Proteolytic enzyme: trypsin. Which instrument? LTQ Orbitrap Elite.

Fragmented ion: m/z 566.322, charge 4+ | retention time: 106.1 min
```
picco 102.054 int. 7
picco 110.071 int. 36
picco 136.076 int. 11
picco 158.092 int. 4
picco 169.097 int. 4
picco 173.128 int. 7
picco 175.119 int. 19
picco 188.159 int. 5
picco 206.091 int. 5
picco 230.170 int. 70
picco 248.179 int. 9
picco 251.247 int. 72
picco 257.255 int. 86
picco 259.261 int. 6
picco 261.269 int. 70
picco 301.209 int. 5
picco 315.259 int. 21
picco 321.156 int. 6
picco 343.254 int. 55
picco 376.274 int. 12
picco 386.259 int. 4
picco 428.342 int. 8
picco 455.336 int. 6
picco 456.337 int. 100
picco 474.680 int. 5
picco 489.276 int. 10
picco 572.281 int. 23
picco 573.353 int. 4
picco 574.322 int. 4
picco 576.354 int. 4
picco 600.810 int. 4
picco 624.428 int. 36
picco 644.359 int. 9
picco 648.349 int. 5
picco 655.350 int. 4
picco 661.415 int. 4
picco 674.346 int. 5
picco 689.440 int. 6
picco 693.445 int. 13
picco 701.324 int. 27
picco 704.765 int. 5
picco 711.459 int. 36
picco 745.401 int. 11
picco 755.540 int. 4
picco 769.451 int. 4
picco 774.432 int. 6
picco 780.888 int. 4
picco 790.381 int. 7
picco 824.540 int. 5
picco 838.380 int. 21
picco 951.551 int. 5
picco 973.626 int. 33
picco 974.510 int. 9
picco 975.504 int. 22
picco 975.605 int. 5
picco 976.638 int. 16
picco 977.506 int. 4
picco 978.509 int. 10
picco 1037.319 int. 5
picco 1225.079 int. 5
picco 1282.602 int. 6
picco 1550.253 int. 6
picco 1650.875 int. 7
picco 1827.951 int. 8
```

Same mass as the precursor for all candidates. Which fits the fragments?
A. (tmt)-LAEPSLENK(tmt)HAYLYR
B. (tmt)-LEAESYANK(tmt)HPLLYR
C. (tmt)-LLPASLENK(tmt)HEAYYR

Best fit: C

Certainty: firm
Peaks accounted for:
102.054	imm(E)
110.071	imm(H)
136.076	imm(Y)
158.092	y1-NH3
169.097	int PA
175.119	y1
230.170	intact tag
315.259	a1
321.156	y2-NH3
343.254	b1
428.342	a2
456.337	b2
572.281	y4
624.428	b4
655.350	y8++
693.445	b5-H2O
701.324	y5
711.459	b5
824.540	b6
838.380	y6